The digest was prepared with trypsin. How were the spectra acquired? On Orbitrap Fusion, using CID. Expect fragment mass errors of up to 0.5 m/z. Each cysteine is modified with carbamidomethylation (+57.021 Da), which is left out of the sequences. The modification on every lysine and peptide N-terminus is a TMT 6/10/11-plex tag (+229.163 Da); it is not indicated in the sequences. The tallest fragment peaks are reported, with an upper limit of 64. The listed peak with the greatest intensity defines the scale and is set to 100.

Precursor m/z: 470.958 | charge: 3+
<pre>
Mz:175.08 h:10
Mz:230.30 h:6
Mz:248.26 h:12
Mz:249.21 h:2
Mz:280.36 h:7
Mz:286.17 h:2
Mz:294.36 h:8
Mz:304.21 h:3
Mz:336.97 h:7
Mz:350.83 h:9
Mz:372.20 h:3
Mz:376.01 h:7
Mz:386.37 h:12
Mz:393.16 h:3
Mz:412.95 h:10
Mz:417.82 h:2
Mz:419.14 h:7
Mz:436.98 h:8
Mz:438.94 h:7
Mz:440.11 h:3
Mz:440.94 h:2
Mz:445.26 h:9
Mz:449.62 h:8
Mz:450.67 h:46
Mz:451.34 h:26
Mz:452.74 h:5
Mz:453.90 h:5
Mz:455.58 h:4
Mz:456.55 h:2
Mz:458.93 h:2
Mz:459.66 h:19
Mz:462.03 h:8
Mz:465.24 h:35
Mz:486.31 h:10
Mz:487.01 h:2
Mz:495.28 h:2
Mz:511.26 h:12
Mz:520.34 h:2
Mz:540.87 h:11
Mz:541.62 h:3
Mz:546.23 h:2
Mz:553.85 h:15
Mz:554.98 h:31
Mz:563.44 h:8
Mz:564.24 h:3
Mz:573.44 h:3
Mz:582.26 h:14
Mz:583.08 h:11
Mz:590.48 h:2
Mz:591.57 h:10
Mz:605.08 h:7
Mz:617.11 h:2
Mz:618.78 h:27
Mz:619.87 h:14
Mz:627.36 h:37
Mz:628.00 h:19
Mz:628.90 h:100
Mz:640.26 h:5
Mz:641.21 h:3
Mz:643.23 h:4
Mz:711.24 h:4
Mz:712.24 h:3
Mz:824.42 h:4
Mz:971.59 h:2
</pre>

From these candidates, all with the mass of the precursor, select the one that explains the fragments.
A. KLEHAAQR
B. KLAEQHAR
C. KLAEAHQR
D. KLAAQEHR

Result: C, KLAEAHQR. Ion types: b and y; matched: 10 for A, 12 for B, 15 for C and 11 for D.

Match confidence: 0.99
Annotated peaks: 175.08 is y1 | 286.17 is y2-NH3 | 294.36 is b1++ | 350.83 is b2++ | 386.37 is b3++ | 412.95 is y7++ | 450.67 is b4++ | 465.24 is p-H2O+++ | 486.31 is b5++ | 511.26 is y4 | 554.98 is b6++ | 618.78 is b7++ | 640.26 is y5 | 641.21 is y5 isotope | 711.24 is y6 | 824.42 is y7 | 971.59 is b5